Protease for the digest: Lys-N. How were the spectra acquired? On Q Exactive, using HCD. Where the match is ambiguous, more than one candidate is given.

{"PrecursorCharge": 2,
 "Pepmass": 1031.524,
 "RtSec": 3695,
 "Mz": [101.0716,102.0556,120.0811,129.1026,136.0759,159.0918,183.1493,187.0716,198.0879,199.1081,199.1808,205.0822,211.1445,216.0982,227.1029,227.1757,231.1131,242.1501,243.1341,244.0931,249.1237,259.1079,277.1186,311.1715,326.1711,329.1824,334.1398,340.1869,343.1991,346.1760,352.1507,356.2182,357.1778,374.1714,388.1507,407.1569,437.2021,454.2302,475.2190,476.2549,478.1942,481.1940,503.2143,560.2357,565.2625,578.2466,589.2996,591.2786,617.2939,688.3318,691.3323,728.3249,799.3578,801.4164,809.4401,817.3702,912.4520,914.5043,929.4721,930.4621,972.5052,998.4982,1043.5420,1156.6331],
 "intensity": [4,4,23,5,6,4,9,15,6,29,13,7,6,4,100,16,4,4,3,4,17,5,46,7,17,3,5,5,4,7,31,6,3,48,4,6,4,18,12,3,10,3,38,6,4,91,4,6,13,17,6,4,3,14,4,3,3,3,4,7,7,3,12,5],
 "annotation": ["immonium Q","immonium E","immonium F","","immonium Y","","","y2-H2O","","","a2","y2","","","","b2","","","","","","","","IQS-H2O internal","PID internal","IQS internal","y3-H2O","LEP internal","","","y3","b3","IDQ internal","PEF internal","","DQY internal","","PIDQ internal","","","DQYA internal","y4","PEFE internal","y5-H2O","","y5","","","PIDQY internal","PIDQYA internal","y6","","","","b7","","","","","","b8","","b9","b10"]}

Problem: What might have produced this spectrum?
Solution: LLEPIDQYAIQSLPEFEG (confidence 99%)

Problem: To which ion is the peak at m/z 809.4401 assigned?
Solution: At m/z 809.4401 the ion is b7, which denotes the first 7 residues (LLEPIDQ), charge 1+.

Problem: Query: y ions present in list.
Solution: y2, y3, y4, y5 and y6.

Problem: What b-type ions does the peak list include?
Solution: b2, b3, b7, b8, b9 and b10.

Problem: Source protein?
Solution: HATPase_c domain-containing protein (A0A1I8IB98), residues 566 to 583 (other genes whose proteins hold it: 9).